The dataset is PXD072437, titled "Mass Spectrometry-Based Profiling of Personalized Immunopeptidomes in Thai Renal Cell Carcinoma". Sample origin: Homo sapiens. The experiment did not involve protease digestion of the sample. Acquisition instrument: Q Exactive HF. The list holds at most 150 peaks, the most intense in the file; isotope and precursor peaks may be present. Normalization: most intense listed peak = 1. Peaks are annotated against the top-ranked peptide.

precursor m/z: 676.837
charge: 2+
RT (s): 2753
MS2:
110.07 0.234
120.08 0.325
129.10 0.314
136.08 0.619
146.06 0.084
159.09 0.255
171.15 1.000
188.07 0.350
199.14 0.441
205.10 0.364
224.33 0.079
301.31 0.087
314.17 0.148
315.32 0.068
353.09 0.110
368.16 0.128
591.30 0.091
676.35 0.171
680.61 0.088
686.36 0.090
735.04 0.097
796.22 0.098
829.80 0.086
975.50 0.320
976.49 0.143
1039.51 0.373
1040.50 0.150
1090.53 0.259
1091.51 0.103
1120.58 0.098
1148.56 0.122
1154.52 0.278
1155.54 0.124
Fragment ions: 205.10 -> y1 +W; 368.16 -> y2 +Y; 1039.51 -> y8; 1154.52 -> y9 +D; 199.14 -> b2 +VV; 314.17 -> b3 +D; 1148.56 -> b10; 975.50 -> y8-CH4SO; 1090.53 -> y9-CH4SO; 171.15 -> a2; 1120.58 -> a10; 136.08 -> Imm-Y; 159.09 -> Imm-W; 976.49 -> y8-CH4SO isotope
Peptide matches:
- VVDPLRGTM(ox)YW	0.90
Calculated monoisotopic mass: 1351.6595 Da | Intensity explained: 62% | Protein: Prolow-density lipoprotein receptor-related protein 1 (LRP1, Q07954) | Residues: 4007-4017 | Organism: Homo sapiens | Precursor neutral mass: 1351.659 Da | Residues whose order the peaks leave open: P4-M9